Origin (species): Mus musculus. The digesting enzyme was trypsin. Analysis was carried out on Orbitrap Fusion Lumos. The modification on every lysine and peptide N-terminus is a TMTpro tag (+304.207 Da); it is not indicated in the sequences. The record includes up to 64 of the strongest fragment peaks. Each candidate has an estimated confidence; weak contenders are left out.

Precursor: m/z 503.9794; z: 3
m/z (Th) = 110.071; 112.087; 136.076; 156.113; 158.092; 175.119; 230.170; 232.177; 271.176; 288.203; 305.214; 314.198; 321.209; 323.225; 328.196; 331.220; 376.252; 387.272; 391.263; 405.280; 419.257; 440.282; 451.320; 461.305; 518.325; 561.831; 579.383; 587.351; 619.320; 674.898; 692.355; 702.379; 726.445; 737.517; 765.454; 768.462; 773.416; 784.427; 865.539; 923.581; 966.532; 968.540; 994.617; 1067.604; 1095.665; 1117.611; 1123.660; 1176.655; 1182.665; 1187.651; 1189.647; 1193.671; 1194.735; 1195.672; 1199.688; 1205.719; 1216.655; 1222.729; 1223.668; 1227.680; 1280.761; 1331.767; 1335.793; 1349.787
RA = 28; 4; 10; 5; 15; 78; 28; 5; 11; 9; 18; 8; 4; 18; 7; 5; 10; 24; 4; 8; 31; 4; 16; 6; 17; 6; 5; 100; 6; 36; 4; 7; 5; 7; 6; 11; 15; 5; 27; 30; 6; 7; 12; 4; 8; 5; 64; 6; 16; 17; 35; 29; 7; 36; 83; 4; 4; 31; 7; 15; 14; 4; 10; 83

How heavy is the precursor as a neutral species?
By the relation M = (m/z − 1.00728) × 3, M is 1508.916 Da.

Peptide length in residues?
Residues: 7.

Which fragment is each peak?
- y1 +R, 175.119
- y2 +L, 288.203
- y3 +V, 387.272
- y6 +QEE, 773.416
- b1 +K, 737.517
- b3 +QE, 994.617
- b4 +E, 1123.660
- b5 +V, 1222.729
- y1-17, 158.092
- y2-17, 271.176
- a4, 1095.665
- a5, 1194.735
- Imm-R-17, 112.087
- tag ion, 305.214

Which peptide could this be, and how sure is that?
KQEEVLR [good]